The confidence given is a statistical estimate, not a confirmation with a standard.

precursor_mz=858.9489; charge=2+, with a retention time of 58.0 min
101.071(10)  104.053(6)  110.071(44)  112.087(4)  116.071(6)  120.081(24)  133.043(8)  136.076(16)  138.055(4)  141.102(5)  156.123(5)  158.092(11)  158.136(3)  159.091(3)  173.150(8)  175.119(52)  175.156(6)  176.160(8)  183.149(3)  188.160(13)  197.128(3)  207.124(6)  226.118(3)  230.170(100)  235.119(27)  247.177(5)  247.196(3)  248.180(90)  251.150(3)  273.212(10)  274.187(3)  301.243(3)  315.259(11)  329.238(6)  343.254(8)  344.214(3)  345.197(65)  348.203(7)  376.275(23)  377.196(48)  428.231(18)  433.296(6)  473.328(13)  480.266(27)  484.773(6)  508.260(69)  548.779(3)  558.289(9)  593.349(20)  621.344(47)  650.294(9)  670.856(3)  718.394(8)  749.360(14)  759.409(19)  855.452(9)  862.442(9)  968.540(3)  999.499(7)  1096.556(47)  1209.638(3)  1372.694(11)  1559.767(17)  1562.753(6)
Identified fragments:
175.119,y1 +R
377.196,y3 +AM
650.294,y6 +GTD
749.360,y7 +V
862.442,y8 +I
999.499,y9 +H
1096.556,y10 +P
548.779,y10++
1209.638,y11 +L
1372.694,y12 +Y
345.197,b1 +(+229.16)-D
508.260,b2 +Y
621.344,b3 +L
718.394,b4 +P
855.452,b5 +H
968.540,b6 +I
484.773,b6++
670.856,b10++
158.092,y1-NH3
480.266,a2
593.349,a3
207.124,int(PH-CO)
235.119,int(PH)
251.150,int(HI)
348.203,int(LPH)
104.053,M immonium
110.071,H immonium
112.087,R-NH3 immonium
136.076,Y immonium
230.170,cleaved tag
First choice: (+229.16)-DYLPHIVGTDAMR [99%]
Mods: a TMT 6/10/11-plex tag on the N-terminus
Elemental formula: C73[13C]4H122N19[15N]O22S
Precursor error: -2.1 ppm
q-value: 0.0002
Protein's organism: Oreochromis niloticus
Observed mass: 1715.883 Da
Order taken from the database: G8-D10, A11-M12

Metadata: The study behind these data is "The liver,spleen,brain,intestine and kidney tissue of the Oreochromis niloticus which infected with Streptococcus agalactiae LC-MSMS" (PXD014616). Species: Oreochromis niloticus niloticus. The sample: fraction: 10. The enzyme used for digestion was trypsin. Which instrument and fragmentation? Q Exactive and HCD.